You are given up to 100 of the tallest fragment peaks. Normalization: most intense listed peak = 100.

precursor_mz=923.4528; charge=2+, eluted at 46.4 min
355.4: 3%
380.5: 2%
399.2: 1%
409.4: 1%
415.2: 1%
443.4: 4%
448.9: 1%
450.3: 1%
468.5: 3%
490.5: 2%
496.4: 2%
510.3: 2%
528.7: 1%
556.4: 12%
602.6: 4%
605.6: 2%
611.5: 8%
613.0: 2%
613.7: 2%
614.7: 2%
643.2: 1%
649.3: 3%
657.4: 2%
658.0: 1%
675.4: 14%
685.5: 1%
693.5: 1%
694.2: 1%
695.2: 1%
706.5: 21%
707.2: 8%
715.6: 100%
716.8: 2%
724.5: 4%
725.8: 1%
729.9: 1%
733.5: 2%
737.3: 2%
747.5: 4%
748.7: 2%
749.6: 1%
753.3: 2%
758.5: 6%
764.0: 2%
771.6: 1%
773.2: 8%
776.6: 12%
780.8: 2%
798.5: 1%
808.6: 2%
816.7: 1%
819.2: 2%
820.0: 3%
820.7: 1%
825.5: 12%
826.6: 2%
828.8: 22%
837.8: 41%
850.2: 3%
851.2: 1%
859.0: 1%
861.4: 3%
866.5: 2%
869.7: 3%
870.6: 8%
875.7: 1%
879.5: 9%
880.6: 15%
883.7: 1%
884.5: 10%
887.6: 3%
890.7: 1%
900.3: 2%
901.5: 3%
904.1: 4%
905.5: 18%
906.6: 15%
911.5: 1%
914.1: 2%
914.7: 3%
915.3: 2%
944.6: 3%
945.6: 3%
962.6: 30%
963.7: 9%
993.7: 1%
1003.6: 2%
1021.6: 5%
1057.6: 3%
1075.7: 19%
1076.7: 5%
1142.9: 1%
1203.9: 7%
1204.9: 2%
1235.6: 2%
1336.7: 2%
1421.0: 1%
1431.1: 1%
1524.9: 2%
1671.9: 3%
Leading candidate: GDEDPEKLHTLTTSFR
How sure: 99%
Other contenders: none close
Formula: C79H124N22O29; Calculated mass: 1844.8905 Da; Precursor mass error: +0.3 ppm; Matched intensity: 58%; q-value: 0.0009; Source protein: Dolichyl-phosphate-mannose--protein mannosyltransferase 2 (PMT2, P31382); Position in protein: 467-482; Protein's organism: Saccharomyces cerevisiae; Order not fixed by the main ion series: G1-D2, P5-E6, T13-F15
Peak annotations: 510.3 (y4); 602.6 (y10^2); 611.5 (y5); 706.5 (y6-H2O or y12-H2O^2); 715.6 (y12^2); 724.5 (y6); 773.2 (y13^2); 825.5 (y7); 826.6 (y7 iso1); 828.8 (y14-H2O^2); 837.8 (y14^2); 884.5 (b8); 914.7 (precursor-H2O^2); 944.6 (y8-H2O); 945.6 (y8-NH3); 962.6 (y8); 963.7 (y8 iso1); 1021.6 (b9); 1057.6 (y9-H2O); 1075.7 (y9); 1076.7 (y9 iso1); 1203.9 (y10); 1204.9 (y10 iso1); 1235.6 (b11); 1336.7 (b12); 1671.9 (b15)

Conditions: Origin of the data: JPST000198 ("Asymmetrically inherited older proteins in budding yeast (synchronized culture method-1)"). Species sampled: Saccharomyces cerevisiae. The study looks for older proteins that are asymmetrically kept by budding yeast mother cells during division. Cells were synchronized in G1 with alpha-factor mating pheromone, then grown through one cycle while newly made proteins were labelled with a stable isotope amino acid. Mother and daughter cells were then separated and analysed in three datasets, each split into fractions. Sample details: material: daughter cells; treatment: alpha-factor synchronization; time: one cell cycle after G1 release; fraction: fraction 5. Proteolytic enzyme: trypsin. The data come from LTQ Orbitrap. Fragments were measured at unit resolution, so match them within 0.5 m/z.